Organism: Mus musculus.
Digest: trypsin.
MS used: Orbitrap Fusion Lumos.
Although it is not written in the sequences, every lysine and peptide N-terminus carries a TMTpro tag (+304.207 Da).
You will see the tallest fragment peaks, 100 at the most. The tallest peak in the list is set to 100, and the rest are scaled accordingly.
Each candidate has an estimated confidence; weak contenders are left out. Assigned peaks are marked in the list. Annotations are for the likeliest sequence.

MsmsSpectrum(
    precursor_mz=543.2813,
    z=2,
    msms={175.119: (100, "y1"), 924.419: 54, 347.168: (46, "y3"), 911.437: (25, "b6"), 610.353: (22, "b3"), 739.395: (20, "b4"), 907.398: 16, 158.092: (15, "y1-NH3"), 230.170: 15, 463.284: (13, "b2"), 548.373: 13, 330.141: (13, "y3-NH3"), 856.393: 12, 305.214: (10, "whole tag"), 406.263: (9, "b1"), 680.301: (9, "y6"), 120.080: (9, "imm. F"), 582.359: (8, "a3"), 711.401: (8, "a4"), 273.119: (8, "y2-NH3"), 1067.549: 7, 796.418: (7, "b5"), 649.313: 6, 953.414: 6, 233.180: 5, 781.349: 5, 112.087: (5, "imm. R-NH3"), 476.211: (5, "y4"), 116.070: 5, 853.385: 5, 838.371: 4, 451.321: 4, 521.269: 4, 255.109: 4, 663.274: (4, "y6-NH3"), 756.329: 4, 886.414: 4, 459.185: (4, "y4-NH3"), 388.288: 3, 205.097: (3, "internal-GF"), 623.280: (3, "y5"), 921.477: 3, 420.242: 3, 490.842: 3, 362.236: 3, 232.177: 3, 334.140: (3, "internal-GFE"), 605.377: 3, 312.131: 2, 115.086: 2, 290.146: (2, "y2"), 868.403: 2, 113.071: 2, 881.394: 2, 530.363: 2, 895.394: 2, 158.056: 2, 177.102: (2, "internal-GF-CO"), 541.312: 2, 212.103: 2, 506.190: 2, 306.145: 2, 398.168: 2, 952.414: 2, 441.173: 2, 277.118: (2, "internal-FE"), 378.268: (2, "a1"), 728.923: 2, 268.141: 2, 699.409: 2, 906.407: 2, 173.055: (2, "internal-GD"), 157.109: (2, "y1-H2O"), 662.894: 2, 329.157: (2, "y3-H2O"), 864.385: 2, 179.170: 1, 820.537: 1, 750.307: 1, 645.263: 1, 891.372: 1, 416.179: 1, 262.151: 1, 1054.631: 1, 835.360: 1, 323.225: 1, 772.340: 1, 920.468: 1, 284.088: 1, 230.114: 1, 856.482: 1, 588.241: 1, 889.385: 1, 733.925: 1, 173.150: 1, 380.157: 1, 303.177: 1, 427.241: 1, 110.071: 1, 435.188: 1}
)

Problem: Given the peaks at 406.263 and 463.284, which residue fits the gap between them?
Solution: Peak-to-peak difference 57.021; matches glycine (G), residue mass 57.021.

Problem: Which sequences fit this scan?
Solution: TGFEGDR
Match probability: 99%

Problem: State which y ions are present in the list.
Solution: y1, y2, y3, y4, y5 and y6.

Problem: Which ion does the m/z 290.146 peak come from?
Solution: Ion: y2. m/z: 290.146. Corresponds to the last 2 residues (DR), charge 1+.

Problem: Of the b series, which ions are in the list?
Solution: b1, b2, b3, b4, b5 and b6.